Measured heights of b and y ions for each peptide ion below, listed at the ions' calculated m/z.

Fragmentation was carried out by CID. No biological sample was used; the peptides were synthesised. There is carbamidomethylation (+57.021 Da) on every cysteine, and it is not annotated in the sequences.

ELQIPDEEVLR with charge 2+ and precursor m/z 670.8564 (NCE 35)
* MZ=371.193 | height=13 | ann=b3
* MZ=429.222 | height=2 | ann=y7²⁺
* MZ=484.277 | height=14 | ann=b4
* MZ=485.764 | height=2 | ann=y8²⁺
* MZ=549.793 | height=6 | ann=y9²⁺
* MZ=857.436 | height=100 | ann=y7
* MZ=970.520 | height=11 | ann=y8
* MZ=1098.579 | height=2 | ann=y9

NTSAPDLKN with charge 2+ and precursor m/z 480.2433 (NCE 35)
* MZ=216.098 | height=20 | ann=b2
* MZ=261.156 | height=4 | ann=y2
* MZ=303.130 | height=3 | ann=b3
* MZ=329.182 | height=2 | ann=y6²⁺
* MZ=374.167 | height=16 | ann=b4
* MZ=414.217 | height=6 | ann=b8²⁺
* MZ=423.222 | height=5 | ann=y8²⁺
* MZ=471.220 | height=100 | ann=b5
* MZ=489.267 | height=1 | ann=y4
* MZ=586.247 | height=39 | ann=b6
* MZ=657.357 | height=13 | ann=y6
* MZ=699.331 | height=4 | ann=b7
* MZ=744.389 | height=37 | ann=y7
* MZ=827.426 | height=8 | ann=b8

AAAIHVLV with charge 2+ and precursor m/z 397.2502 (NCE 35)
* MZ=118.086 | height=8 | ann=y1
* MZ=143.081 | height=26 | ann=b2
* MZ=214.119 | height=9 | ann=b3
* MZ=231.170 | height=9 | ann=y2
* MZ=282.169 | height=2 | ann=b6²⁺
* MZ=326.213 | height=18 | ann=y6²⁺
* MZ=327.203 | height=8 | ann=b4
* MZ=330.239 | height=3 | ann=y3
* MZ=338.711 | height=34 | ann=b7²⁺
* MZ=361.732 | height=6 | ann=y7²⁺
* MZ=464.262 | height=5 | ann=b5
* MZ=467.298 | height=11 | ann=y4
* MZ=563.330 | height=19 | ann=b6
* MZ=580.382 | height=18 | ann=y5
* MZ=651.419 | height=100 | ann=y6
* MZ=676.414 | height=68 | ann=b7
* MZ=722.456 | height=5 | ann=y7

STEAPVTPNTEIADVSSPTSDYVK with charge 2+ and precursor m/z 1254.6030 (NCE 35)
* MZ=409.245 | height=4 | ann=y3
* MZ=585.288 | height=12 | ann=b6
* MZ=686.336 | height=25 | ann=b7
* MZ=809.404 | height=58 | ann=y7
* MZ=896.436 | height=50 | ann=y8
* MZ=897.431 | height=38 | ann=b9
* MZ=962.463 | height=4 | ann=y18²⁺
* MZ=983.468 | height=100 | ann=y9
* MZ=1082.536 | height=42 | ann=y10
* MZ=1127.521 | height=8 | ann=b11
* MZ=1197.563 | height=33 | ann=y11
* MZ=1240.606 | height=8 | ann=b12
* MZ=1268.600 | height=42 | ann=y12
* MZ=1311.643 | height=12 | ann=b13
* MZ=1381.685 | height=21 | ann=y13
* MZ=1426.670 | height=12 | ann=b14
* MZ=1510.727 | height=8 | ann=y14
* MZ=1525.738 | height=25 | ann=b15
* MZ=1611.775 | height=8 | ann=y15
* MZ=1612.770 | height=25 | ann=b16
* MZ=1699.802 | height=12 | ann=b17
* MZ=1822.870 | height=88 | ann=y17
* MZ=1923.918 | height=25 | ann=y18

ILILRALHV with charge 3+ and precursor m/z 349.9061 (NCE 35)
* MZ=227.175 | height=15 | ann=b2
* MZ=298.187 | height=1 | ann=y5²⁺
* MZ=340.259 | height=4 | ann=b3
* MZ=411.271 | height=100 | ann=y7²⁺
* MZ=465.816 | height=4 | ann=b8²⁺
* MZ=467.813 | height=36 | ann=y8²⁺

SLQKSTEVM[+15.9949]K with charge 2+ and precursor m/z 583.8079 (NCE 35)
* MZ=201.123 | height=10 | ann=b2
* MZ=294.148 | height=20 | ann=y2
* MZ=329.182 | height=25 | ann=b3
* MZ=393.217 | height=25 | ann=y3
* MZ=457.277 | height=10 | ann=b4
* MZ=483.750 | height=35 | ann=y8²⁺
* MZ=510.755 | height=5 | ann=b9²⁺
* MZ=522.259 | height=20 | ann=y4
* MZ=540.292 | height=10 | ann=y9²⁺
* MZ=544.309 | height=25 | ann=b5
* MZ=623.307 | height=30 | ann=y5
* MZ=645.357 | height=10 | ann=b6
* MZ=710.339 | height=100 | ann=y6
* MZ=774.399 | height=40 | ann=b7
* MZ=838.434 | height=50 | ann=y7
* MZ=873.468 | height=15 | ann=b8
* MZ=966.492 | height=10 | ann=y8
* MZ=1020.503 | height=20 | ann=b9

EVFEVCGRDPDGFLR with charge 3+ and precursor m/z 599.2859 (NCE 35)
* MZ=229.118 | height=4 | ann=b2
* MZ=288.203 | height=1 | ann=y2
* MZ=352.690 | height=17 | ann=y6²⁺
* MZ=376.187 | height=7 | ann=b3
* MZ=410.203 | height=4 | ann=y7²⁺
* MZ=435.271 | height=1 | ann=y3
* MZ=488.254 | height=14 | ann=y8²⁺
* MZ=489.229 | height=27 | ann=b8²⁺
* MZ=492.293 | height=25 | ann=y4
* MZ=505.229 | height=3 | ann=b4
* MZ=516.765 | height=33 | ann=y9²⁺
* MZ=546.743 | height=4 | ann=b9²⁺
* MZ=607.320 | height=4 | ann=y5
* MZ=646.314 | height=100 | ann=y11²⁺
* MZ=652.782 | height=1 | ann=b11²⁺
* MZ=704.373 | height=33 | ann=y6
* MZ=710.836 | height=45 | ann=y12²⁺
* MZ=754.827 | height=2 | ann=b13²⁺
* MZ=784.370 | height=76 | ann=y13²⁺
* MZ=819.400 | height=12 | ann=y7
* MZ=821.350 | height=3 | ann=b7
* MZ=833.904 | height=2 | ann=y14²⁺
* MZ=1092.478 | height=1 | ann=b9

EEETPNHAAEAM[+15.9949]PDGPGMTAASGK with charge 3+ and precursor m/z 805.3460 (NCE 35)
* MZ=259.092 | height=1 | ann=b2
* MZ=291.166 | height=3 | ann=y3
* MZ=362.203 | height=3 | ann=y4
* MZ=410.205 | height=4 | ann=y9²⁺
* MZ=433.241 | height=1 | ann=y5
* MZ=438.716 | height=1 | ann=y10²⁺
* MZ=454.691 | height=3 | ann=b8²⁺
* MZ=489.183 | height=6 | ann=b4
* MZ=490.209 | height=1 | ann=b9²⁺
* MZ=534.288 | height=13 | ann=y6
* MZ=544.756 | height=100 | ann=y12²⁺
* MZ=554.731 | height=6 | ann=b10²⁺
* MZ=586.235 | height=7 | ann=b5
* MZ=590.249 | height=15 | ann=b11²⁺
* MZ=618.273 | height=21 | ann=y13²⁺
* MZ=653.792 | height=9 | ann=y14²⁺
* MZ=663.767 | height=81 | ann=b12²⁺
* MZ=665.329 | height=7 | ann=y7
* MZ=700.278 | height=13 | ann=b6
* MZ=712.293 | height=33 | ann=b13²⁺
* MZ=718.313 | height=16 | ann=y15²⁺
* MZ=722.350 | height=13 | ann=y8
* MZ=753.832 | height=7 | ann=y16²⁺
* MZ=769.807 | height=34 | ann=b14²⁺
* MZ=789.350 | height=21 | ann=y17²⁺
* MZ=798.318 | height=4 | ann=b15²⁺
* MZ=819.403 | height=18 | ann=y9
* MZ=837.337 | height=7 | ann=b7
* MZ=846.844 | height=7 | ann=b16²⁺
* MZ=857.880 | height=7 | ann=y18²⁺
* MZ=875.355 | height=3 | ann=b17²⁺
* MZ=876.424 | height=30 | ann=y10
* MZ=914.901 | height=6 | ann=y19²⁺
* MZ=940.875 | height=10 | ann=b18²⁺
* MZ=963.428 | height=13 | ann=y20²⁺
* MZ=979.412 | height=9 | ann=b9
* MZ=991.451 | height=12 | ann=y11
* MZ=1013.951 | height=10 | ann=y21²⁺
* MZ=1026.917 | height=6 | ann=b20²⁺
* MZ=1062.436 | height=6 | ann=b21²⁺
* MZ=1078.473 | height=6 | ann=y22²⁺
* MZ=1088.504 | height=98 | ann=y12
* MZ=1105.952 | height=3 | ann=b22²⁺
* MZ=1108.454 | height=12 | ann=b10
* MZ=1134.463 | height=3 | ann=b23²⁺
* MZ=1142.994 | height=3 | ann=y23²⁺
* MZ=1179.491 | height=7 | ann=b11
* MZ=1235.539 | height=3 | ann=y13
* MZ=1326.527 | height=22 | ann=b12

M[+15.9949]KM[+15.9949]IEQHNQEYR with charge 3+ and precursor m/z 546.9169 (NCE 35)
* MZ=175.119 | height=5 | ann=y1
* MZ=212.090 | height=13 | ann=b3²⁺
* MZ=276.138 | height=12 | ann=b2
* MZ=333.153 | height=2 | ann=b5²⁺
* MZ=338.182 | height=36 | ann=y2
* MZ=355.167 | height=7 | ann=y5²⁺
* MZ=397.183 | height=4 | ann=b6²⁺
* MZ=423.173 | height=7 | ann=b3
* MZ=423.696 | height=37 | ann=y6²⁺
* MZ=465.712 | height=18 | ann=b7²⁺
* MZ=467.225 | height=19 | ann=y3
* MZ=487.726 | height=30 | ann=y7²⁺
* MZ=522.734 | height=36 | ann=b8²⁺
* MZ=536.257 | height=24 | ann=b4
* MZ=595.283 | height=33 | ann=y4
* MZ=608.789 | height=50 | ann=y9²⁺
* MZ=651.284 | height=34 | ann=b10²⁺
* MZ=665.300 | height=41 | ann=b5
* MZ=682.307 | height=100 | ann=y10²⁺
* MZ=709.326 | height=60 | ann=y5
* MZ=732.816 | height=8 | ann=b11²⁺
* MZ=746.354 | height=12 | ann=y11²⁺
* MZ=793.358 | height=10 | ann=b6
* MZ=846.385 | height=14 | ann=y6
* MZ=930.417 | height=1 | ann=b7
* MZ=974.444 | height=4 | ann=y7
* MZ=1103.486 | height=1 | ann=y8

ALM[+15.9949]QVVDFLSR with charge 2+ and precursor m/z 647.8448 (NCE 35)
* MZ=262.151 | height=17 | ann=y2
* MZ=332.164 | height=9 | ann=b3
* MZ=375.235 | height=15 | ann=y3
* MZ=460.222 | height=8 | ann=b4
* MZ=522.303 | height=17 | ann=y4
* MZ=555.784 | height=37 | ann=y9²⁺
* MZ=559.291 | height=50 | ann=b5
* MZ=612.326 | height=4 | ann=y10²⁺
* MZ=637.330 | height=41 | ann=y5
* MZ=658.359 | height=16 | ann=b6
* MZ=736.399 | height=100 | ann=y6
* MZ=773.386 | height=9 | ann=b7
* MZ=835.467 | height=22 | ann=y7
* MZ=920.455 | height=9 | ann=b8
* MZ=963.526 | height=33 | ann=y8
* MZ=1033.539 | height=17 | ann=b9
* MZ=1110.561 | height=5 | ann=y9
* MZ=1120.571 | height=4 | ann=b10

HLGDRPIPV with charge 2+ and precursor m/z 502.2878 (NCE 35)
* MZ=215.139 | height=20 | ann=y2
* MZ=251.150 | height=45 | ann=b2
* MZ=290.154 | height=3 | ann=b5²⁺
* MZ=395.222 | height=14 | ann=b7²⁺
* MZ=423.199 | height=7 | ann=b4
* MZ=425.276 | height=1 | ann=y4
* MZ=433.758 | height=1 | ann=y8²⁺
* MZ=443.748 | height=10 | ann=b8²⁺
* MZ=579.300 | height=3 | ann=b5
* MZ=581.377 | height=8 | ann=y5
* MZ=696.404 | height=3 | ann=y6
* MZ=753.425 | height=100 | ann=y7
* MZ=789.437 | height=27 | ann=b7
* MZ=866.509 | height=27 | ann=y8

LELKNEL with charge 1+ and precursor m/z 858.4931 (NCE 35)
* MZ=243.134 | height=3 | ann=b2
* MZ=356.218 | height=14 | ann=b3
* MZ=375.187 | height=3 | ann=y3
* MZ=484.313 | height=14 | ann=b4
* MZ=503.282 | height=19 | ann=y4
* MZ=598.356 | height=39 | ann=b5
* MZ=616.366 | height=78 | ann=y5
* MZ=727.398 | height=100 | ann=b6
* MZ=745.409 | height=7 | ann=y6

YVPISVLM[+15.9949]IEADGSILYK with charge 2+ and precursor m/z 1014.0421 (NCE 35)
* MZ=310.176 | height=1 | ann=y2
* MZ=423.260 | height=4 | ann=y3
* MZ=536.344 | height=1 | ann=y4
* MZ=623.376 | height=2 | ann=y5
* MZ=659.376 | height=2 | ann=b6
* MZ=680.398 | height=5 | ann=y6
* MZ=772.460 | height=2 | ann=b7
* MZ=795.425 | height=5 | ann=y7
* MZ=866.462 | height=6 | ann=y8
* MZ=882.976 | height=100 | ann=y16²⁺
* MZ=919.496 | height=3 | ann=b8
* MZ=995.504 | height=9 | ann=y9
* MZ=1032.580 | height=3 | ann=b9
* MZ=1108.589 | height=6 | ann=y10
* MZ=1161.622 | height=3 | ann=b10
* MZ=1232.660 | height=2 | ann=b11
* MZ=1255.624 | height=7 | ann=y11
* MZ=1347.687 | height=3 | ann=b12
* MZ=1368.708 | height=11 | ann=y12
* MZ=1404.708 | height=1 | ann=b13
* MZ=1467.776 | height=2 | ann=y13
* MZ=1491.740 | height=1 | ann=b14
* MZ=1554.808 | height=5 | ann=y14
* MZ=1604.824 | height=2 | ann=b15
* MZ=1717.908 | height=2 | ann=b16
* MZ=1764.945 | height=2 | ann=y16

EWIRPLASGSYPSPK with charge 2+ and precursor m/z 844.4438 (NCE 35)
* MZ=244.166 | height=5 | ann=y2
* MZ=316.129 | height=2 | ann=b2
* MZ=331.198 | height=2 | ann=y3
* MZ=428.250 | height=15 | ann=y4
* MZ=429.213 | height=2 | ann=b3
* MZ=549.291 | height=2 | ann=b10²⁺
* MZ=585.314 | height=16 | ann=b4
* MZ=591.314 | height=7 | ann=y5
* MZ=630.822 | height=4 | ann=b11²⁺
* MZ=678.346 | height=2 | ann=y6
* MZ=679.349 | height=2 | ann=b12²⁺
* MZ=686.883 | height=5 | ann=y13²⁺
* MZ=722.865 | height=3 | ann=b13²⁺
* MZ=735.367 | height=7 | ann=y7
* MZ=771.391 | height=3 | ann=b14²⁺
* MZ=779.922 | height=36 | ann=y14²⁺
* MZ=795.451 | height=4 | ann=b6
* MZ=822.399 | height=13 | ann=y8
* MZ=866.488 | height=7 | ann=b7
* MZ=893.436 | height=6 | ann=y9
* MZ=953.520 | height=7 | ann=b8
* MZ=1006.520 | height=2 | ann=y10
* MZ=1010.542 | height=4 | ann=b9
* MZ=1097.574 | height=14 | ann=b10
* MZ=1103.573 | height=39 | ann=y11
* MZ=1259.674 | height=5 | ann=y12
* MZ=1260.637 | height=100 | ann=b11
* MZ=1357.690 | height=2 | ann=b12
* MZ=1444.722 | height=52 | ann=b13
* MZ=1541.775 | height=2 | ann=b14